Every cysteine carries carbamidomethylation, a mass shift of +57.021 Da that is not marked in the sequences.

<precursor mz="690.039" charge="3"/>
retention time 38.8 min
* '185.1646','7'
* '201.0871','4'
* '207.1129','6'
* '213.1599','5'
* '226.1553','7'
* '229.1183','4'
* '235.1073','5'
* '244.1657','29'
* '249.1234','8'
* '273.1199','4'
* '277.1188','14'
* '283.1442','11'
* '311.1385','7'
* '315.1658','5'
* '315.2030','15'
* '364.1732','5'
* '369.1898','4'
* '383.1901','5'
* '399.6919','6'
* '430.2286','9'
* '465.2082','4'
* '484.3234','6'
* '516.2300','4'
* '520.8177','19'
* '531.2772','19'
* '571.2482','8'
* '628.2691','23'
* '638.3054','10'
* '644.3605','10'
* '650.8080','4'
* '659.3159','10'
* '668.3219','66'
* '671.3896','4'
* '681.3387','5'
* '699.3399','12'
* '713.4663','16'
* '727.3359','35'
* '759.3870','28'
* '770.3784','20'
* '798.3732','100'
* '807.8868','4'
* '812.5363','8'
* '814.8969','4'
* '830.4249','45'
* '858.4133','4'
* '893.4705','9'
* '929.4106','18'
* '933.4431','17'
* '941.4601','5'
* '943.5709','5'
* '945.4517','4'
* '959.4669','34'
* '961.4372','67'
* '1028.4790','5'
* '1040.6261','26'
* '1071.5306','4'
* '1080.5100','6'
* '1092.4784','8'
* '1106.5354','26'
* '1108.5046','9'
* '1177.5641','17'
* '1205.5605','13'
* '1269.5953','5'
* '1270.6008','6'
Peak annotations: 484.3234 y4; 713.4663 y6; 812.5363 y7; 943.5709 y8; 1040.6261 y9; 520.8177 y9++; 929.4106 b8; 465.2082 b8++; 1028.4790 b9; 383.1901 b4-NH3; 249.1234 b5-NH3++; 1108.5046 b10-NH3; 315.2030 a3
Match: KDVGNWNDVPMVTKLPVR
Probability: 90%
Molecular formula: C92H150N26O26S | Calculated mass: 2067.0935 Da | Matched intensity: 16% | Protein: Protein transport protein SEC31 (CTHT_0002660, G0RZE3) | Organism: Chaetomium thermophilum | Precursor neutral mass: 2067.095 Da
Probably co-isolated: RPDSDGVAYFEADITDAPK, 3+, precursor 689.66. Ions: 244.1657 y2; 369.1898 b3; 430.2286 y4; 531.2772 y5; 571.2482 b5; 628.2691 b6; 644.3605 y6; 727.3359 b7; 759.3870 y7; 798.3732 b8; 830.4249 y8; 959.4669 y9; 961.4372 b9; 1106.5354 y10; 1269.5953 y11

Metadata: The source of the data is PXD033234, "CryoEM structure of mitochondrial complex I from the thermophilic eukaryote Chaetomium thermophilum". Species sampled: Thermochaetoides thermophila. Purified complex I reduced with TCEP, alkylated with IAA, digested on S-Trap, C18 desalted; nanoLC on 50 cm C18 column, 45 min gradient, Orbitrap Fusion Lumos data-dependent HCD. Sample details: material: purified mitochondrial complex I. The digesting enzyme was trypsin. How were the spectra acquired? On Orbitrap Fusion Lumos, using HCD.